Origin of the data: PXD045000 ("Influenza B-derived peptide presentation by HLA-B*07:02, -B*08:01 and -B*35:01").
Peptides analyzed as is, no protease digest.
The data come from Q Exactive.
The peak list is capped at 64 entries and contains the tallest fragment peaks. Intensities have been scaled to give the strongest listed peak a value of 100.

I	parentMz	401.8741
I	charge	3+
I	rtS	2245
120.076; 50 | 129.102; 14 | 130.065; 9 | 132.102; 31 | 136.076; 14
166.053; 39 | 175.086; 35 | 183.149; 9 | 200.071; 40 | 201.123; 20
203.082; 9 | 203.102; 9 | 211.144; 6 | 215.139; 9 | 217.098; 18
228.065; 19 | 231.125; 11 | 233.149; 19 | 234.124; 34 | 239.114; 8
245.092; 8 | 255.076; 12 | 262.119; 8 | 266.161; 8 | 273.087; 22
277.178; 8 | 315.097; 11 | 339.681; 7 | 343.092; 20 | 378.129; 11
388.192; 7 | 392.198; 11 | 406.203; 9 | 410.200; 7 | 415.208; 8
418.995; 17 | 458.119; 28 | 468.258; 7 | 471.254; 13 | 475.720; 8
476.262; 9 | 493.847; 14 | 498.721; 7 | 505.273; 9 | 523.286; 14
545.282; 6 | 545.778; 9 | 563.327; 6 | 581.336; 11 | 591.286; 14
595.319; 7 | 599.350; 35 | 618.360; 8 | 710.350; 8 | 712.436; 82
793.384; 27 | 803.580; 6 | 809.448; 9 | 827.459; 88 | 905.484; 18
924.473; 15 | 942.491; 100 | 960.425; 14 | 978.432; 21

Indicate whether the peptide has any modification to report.
No, nothing to report.

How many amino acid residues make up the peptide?
Its length is 10 residues.

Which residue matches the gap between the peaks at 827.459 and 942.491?
A gap of 115.032 fits aspartate (D), residue mass 115.027.

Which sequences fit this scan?
1. NFDDIKHTTL (99%)

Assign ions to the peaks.
y1: 132.102
int. TT: 203.102
y2-18: 215.139
y2: 233.149
a2: 234.124
int. HT: 239.114
b2-17: 245.092
b2: 262.119
int. KH: 266.161
int. FDD: 378.129
int. KHTT: 468.258
y4: 471.254
y9^2: 545.282
y5-18: 581.336
y5: 599.350
y6: 712.436
y7-18: 809.448
y7: 827.459
y8-18: 924.473
y8: 942.491

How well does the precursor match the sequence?
Taking 401.8717 as the calculated m/z, the error equals +6.1 ppm.

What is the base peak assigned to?
The peak at m/z 942.491 belongs to y8, i.e. the last 8 residues (DDIKHTTL), charge 1+.

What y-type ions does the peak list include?
y1, y2, y4, y5, y6, y7, y8 and y9.

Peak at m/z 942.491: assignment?
m/z 942.491, ion y8, the last 8 residues (DDIKHTTL), charge 1+.